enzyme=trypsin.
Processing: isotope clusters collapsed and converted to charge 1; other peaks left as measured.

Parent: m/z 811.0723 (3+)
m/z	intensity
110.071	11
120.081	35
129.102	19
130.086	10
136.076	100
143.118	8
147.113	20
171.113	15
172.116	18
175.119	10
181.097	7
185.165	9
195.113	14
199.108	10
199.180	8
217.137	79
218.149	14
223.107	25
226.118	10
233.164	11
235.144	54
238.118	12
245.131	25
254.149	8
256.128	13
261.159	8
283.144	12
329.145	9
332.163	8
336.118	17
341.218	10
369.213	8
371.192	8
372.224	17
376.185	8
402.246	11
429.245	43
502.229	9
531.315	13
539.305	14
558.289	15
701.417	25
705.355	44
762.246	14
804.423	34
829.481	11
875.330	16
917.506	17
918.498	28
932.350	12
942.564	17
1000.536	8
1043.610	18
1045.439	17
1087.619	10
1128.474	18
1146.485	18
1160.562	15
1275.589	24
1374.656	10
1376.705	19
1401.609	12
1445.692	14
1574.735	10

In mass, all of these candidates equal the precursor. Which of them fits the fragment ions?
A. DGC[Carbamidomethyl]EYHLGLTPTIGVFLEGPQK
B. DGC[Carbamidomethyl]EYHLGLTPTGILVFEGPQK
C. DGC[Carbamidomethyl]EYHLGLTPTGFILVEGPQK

Best fit: B
Matching b and y ions: 11 for A, 14 for B and 11 for C.

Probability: 99%
Ions assigned:
- immonium Y, 136.08
- y(6)+, 705.36
- y(4)+, 429.25
- immonium F, 120.08
- y(7)+, 804.42
- y(1)+, 147.11
- y(1)-H2O+, 129.10
- b(10)+, 1146.49
- b(10)-H2O+, 1128.47
- y(8)+, 917.51
- y(3)+, 372.22
- b(9)+, 1045.44
- b(7)+, 875.33
- y(5)+, 558.29
- b(6)+, 762.25
- internal PTG, 256.13
- b(13)+, 1401.61
- b(8)+, 932.35
- internal PTG-H2O, 238.12
- immonium H, 110.07
- y(1)-NH3+, 130.09
- y(10)+, 1087.62
- internal GLTP, 369.21
- internal VFE, 376.19